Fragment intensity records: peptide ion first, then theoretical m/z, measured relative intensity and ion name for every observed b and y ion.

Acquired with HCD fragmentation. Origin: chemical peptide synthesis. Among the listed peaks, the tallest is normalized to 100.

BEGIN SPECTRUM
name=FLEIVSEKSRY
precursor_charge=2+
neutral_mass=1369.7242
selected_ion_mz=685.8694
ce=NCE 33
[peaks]
182.081;5(y1)  261.160;62(b2)  338.182;1(y2)  385.196;5(y6²⁺)  390.202;62(b3)
425.214;10(y3)  434.730;12(y7²⁺)  491.272;12(y8²⁺)  503.286;10(b4)  553.309;17(y4)
555.793;25(y9²⁺)  595.332;3(b10²⁺)  602.355;1(b5)  612.335;15(y10²⁺)  682.352;15(y5)
769.384;94(y6)  868.452;100(y7)  981.536;50(y8)  1033.556;1(b9)  1110.579;71(y9)
1223.663;5(y10)
END SPECTRUM

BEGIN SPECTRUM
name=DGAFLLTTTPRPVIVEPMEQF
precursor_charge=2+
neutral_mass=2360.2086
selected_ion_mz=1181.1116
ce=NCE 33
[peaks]
166.086;24(y1)  173.056;14(b2)  244.093;92(b3)  294.145;33(y2)  391.161;77(b4)
423.187;13(y3)  504.245;56(b5)  554.228;4(y4)  617.329;20(b6)  651.281;100(y5)
718.377;10(b7)  780.323;7(y6)  920.472;1(b9)  1173.626;5(b11)  1344.698;1(y11)
1369.747;2(b13)  1441.751;16(y12)  1482.832;2(b14)  1542.798;1(y13)  1581.900;1(b15)
1643.846;1(y14)  1710.943;1(b16)
END SPECTRUM

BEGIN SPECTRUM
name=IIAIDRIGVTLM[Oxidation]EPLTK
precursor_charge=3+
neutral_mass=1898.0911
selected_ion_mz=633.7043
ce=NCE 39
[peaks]
147.113;31(y1)  227.175;52(b2)  248.160;87(y2)  298.213;10(b3)  361.245;9(y3)
458.297;100(y4)  587.340;9(y5)  609.344;4(y11²⁺)  682.425;2(b6)  687.395;6(y12²⁺)
734.375;13(y6)  744.908;4(y13²⁺)  769.934;7(b14²⁺)  801.450;13(y14²⁺)  826.476;21(b15²⁺)
836.969;41(y15²⁺)  847.459;5(y7)  852.530;9(b8)  893.511;5(y16²⁺)  948.507;7(y8)
1104.597;4(y10)
END SPECTRUM

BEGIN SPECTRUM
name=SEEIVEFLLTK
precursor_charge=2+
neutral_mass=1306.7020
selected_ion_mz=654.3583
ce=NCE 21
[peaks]
147.113;5(y1)  217.082;87(b2)  248.160;6(y2)  346.124;96(b3)  361.245;7(y3)
459.209;61(b4)  474.329;10(y4)  546.321;23(y9²⁺)  558.277;26(b5)  621.397;24(y5)
687.320;7(b6)  750.440;59(y6)  834.388;9(b7)  849.508;100(y7)  947.472;8(b8)
962.592;43(y8)  1091.635;44(y9)
END SPECTRUM

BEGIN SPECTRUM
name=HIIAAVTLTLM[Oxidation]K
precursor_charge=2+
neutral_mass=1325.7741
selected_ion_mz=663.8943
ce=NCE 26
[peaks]
147.113;6(y1)  251.150;100(b2)  294.148;9(y2)  364.234;20(b3)  407.232;4(y3)
435.271;12(b4)  460.782;3(b9²⁺)  506.309;6(b5)  508.280;7(y4)  590.842;2(b11²⁺)
605.377;6(b6)  621.364;3(y5)  706.425;2(b7)  722.412;10(y6)  819.509;3(b8)
821.480;9(y7)  892.517;14(y8)  920.556;3(b9)  963.554;27(y9)  1076.638;92(y10)
1180.676;3(b11)  1189.722;10(y11)
END SPECTRUM

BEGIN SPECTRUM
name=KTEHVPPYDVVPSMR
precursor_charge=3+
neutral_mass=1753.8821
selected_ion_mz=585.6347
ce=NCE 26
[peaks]
175.119;3(y1)  245.626;22(y4²⁺)  295.160;2(y5²⁺)  346.690;9(b6²⁺)  393.191;2(y3)
395.216;10(b7²⁺)  476.748;3(b8²⁺)  490.244;100(y4)  496.251;3(b4)  532.266;6(y9²⁺)
534.261;45(b9²⁺)  580.792;78(y10²⁺)  583.796;49(b10²⁺)  589.313;27(y5)  595.320;39(b5)
633.330;16(b11²⁺)  688.381;14(y6)  692.373;2(b6)  803.408;21(y7)  966.471;7(y8)
1063.524;9(y9)  1067.516;13(b9)  1166.584;10(b10)  1265.652;3(b11)
END SPECTRUM

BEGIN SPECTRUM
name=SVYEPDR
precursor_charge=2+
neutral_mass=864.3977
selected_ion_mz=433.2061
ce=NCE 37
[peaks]
175.119;78(y1)  187.108;19(b2)  290.146;4(y2)  387.199;100(y3)  516.241;20(y4)
679.305;71(y5)
END SPECTRUM

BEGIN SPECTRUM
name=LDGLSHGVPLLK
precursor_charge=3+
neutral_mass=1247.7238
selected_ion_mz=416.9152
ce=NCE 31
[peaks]
147.113;52(y1)  187.144;100(y3²⁺)  229.118;12(b2)  260.197;38(y2)  286.140;7(b3)
373.281;4(y3)  382.245;31(y7²⁺)  425.761;37(y8²⁺)  470.334;42(y4)  482.303;5(y9²⁺)
510.814;49(y10²⁺)  568.327;65(y11²⁺)  626.424;28(y6)  763.482;14(y7)  850.515;16(y8)
876.457;21(b9)  989.541;8(b10)
END SPECTRUM

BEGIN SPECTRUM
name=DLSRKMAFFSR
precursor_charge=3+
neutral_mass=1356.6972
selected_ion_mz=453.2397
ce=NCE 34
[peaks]
175.119;25(y1)  205.113;2(y3²⁺)  229.118;10(b2)  262.151;17(y2)  278.648;4(y4²⁺)
300.677;1(b5²⁺)  314.166;1(y5²⁺)  316.150;1(b3)  366.197;10(b6²⁺)  379.686;1(y6²⁺)
401.716;7(b7²⁺)  409.219;51(y3)  443.734;2(y7²⁺)  472.251;3(b4)  475.250;1(b8²⁺)
521.784;5(y8²⁺)  548.784;1(b9²⁺)  556.288;40(y4)  565.300;100(y9²⁺)  592.300;1(b10²⁺)
600.346;14(b5)  621.842;6(y10²⁺)  627.325;33(y5)  731.387;2(b6)  758.365;5(y6)
802.424;2(b7)  886.460;2(y7)  949.492;1(b8)
END SPECTRUM

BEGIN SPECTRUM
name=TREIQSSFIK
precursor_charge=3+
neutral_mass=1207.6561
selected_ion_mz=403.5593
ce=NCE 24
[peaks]
147.113;27(y1)  194.103;4(b3²⁺)  204.136;4(y3²⁺)  247.652;2(y4²⁺)  250.645;3(b4²⁺)
258.156;7(b2)  260.197;22(y2)  291.168;3(y5²⁺)  314.674;12(b5²⁺)  355.198;2(y6²⁺)
358.190;4(b6²⁺)  387.199;67(b3)  407.265;20(y3)  494.297;31(y4)  500.283;82(b4)
554.311;2(y9²⁺)  581.329;100(y5)  628.341;14(b5)  709.388;10(y6)  715.373;2(b6)
802.405;1(b7)  949.474;3(b8)
END SPECTRUM